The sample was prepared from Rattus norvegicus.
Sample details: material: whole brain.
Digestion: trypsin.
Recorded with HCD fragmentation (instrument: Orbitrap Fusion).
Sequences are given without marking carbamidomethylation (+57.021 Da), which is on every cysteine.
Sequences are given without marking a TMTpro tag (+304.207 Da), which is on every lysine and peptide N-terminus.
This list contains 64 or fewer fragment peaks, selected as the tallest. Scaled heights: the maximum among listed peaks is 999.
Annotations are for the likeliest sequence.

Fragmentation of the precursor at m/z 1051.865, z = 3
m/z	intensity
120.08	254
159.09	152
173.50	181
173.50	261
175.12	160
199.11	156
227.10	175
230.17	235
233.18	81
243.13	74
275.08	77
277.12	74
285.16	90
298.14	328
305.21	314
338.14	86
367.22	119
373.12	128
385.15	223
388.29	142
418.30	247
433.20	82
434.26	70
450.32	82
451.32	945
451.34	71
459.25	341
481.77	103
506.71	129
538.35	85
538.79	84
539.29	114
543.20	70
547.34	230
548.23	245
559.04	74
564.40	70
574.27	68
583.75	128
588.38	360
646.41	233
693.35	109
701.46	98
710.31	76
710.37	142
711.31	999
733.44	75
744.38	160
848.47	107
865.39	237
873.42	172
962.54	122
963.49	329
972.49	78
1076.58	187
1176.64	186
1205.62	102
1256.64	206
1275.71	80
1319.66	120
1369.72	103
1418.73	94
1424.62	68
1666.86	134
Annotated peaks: 451.32: y1 +K; 588.38: y2 +H; 701.46: y3 +L; 962.54: y5 +TC; 481.77: y5^2; 1176.64: y7 +VD; 1275.71: y8 +V; 418.30: b1 +L; 547.34: b2 +E; 646.41: b3 +V; 733.44: b4 +S; 848.47: b5 +D; 963.49: b6 +D; 1076.58: b7 +L; 1205.62: b8 +E; 1319.66: b9 +N; 1418.73: b10 +V; 159.09: Imm-W; 305.21: cleaved tag
Candidates:
#1 LEVSDDLENVCNWVVDTCLHK (confidence 0.99)
Modifications: only the fixed ones
Matched intensity: 37%
Cleavages seen: 16 of 20
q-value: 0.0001
Protein: Protein phosphatase 1B (Ppm1b, P35815)
Protein positions: 262-282
Measured neutral mass: 3152.573 Da